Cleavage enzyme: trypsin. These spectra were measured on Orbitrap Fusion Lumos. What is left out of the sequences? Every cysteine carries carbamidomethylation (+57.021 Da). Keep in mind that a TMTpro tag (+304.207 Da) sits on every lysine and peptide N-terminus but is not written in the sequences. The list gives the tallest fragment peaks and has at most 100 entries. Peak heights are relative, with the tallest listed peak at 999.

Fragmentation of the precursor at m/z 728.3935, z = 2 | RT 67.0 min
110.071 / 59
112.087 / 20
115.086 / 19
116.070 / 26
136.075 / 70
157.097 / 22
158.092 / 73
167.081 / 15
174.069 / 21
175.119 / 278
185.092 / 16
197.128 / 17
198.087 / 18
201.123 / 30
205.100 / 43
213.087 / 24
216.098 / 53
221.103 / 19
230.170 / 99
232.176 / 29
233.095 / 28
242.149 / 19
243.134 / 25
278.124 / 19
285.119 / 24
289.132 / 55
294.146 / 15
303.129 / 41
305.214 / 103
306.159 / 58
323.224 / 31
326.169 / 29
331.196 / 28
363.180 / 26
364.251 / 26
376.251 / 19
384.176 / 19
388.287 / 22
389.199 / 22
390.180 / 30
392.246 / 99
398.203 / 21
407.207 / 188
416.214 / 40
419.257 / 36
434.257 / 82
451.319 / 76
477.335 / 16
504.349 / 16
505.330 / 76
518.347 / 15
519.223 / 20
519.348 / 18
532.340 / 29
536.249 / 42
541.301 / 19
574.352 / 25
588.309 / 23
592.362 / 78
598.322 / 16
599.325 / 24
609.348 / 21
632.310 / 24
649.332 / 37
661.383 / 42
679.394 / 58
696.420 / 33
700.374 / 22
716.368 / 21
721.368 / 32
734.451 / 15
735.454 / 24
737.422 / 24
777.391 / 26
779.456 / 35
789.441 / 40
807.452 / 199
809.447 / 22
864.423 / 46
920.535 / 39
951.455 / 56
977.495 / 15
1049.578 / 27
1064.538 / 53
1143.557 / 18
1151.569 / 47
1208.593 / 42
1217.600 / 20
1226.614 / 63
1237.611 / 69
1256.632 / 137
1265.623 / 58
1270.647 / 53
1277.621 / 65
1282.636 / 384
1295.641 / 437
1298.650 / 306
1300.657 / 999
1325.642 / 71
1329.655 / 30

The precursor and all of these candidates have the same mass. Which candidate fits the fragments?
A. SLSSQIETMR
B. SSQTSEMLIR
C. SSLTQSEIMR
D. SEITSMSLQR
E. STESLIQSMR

It's A: SLSSQIETMR. Totals of matched b and y ions: 17 for A, 5 for B, 7 for C, 4 for D and 4 for E.

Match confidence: 0.99
Identified fragments:
ion	m/z
immonium R-NH3	112.087
y1-NH3+	158.092
y1+	175.119
int SSQ-H2O	285.119
y2-NH3+	289.132
int SSQ	303.129
cleaved tag	305.214
y2+	306.159
a1+	364.251
y6++	389.199
y3-NH3+	390.180
b1+	392.246
y3+	407.207
int LSSQ	416.214
a2+	477.335
b2+	505.330
y4-NH3+	519.223
y4+	536.249
b3-H2O+	574.352
b3+	592.362
y5-NH3+	632.310
y5+	649.332
b4-H2O+	661.383
b4+	679.394
y6+	777.391
a5+	779.456
b5-H2O+	789.441
b5+	807.452
y7+	864.423
b6+	920.535
y8+	951.455
b7+	1049.578
y9+	1064.538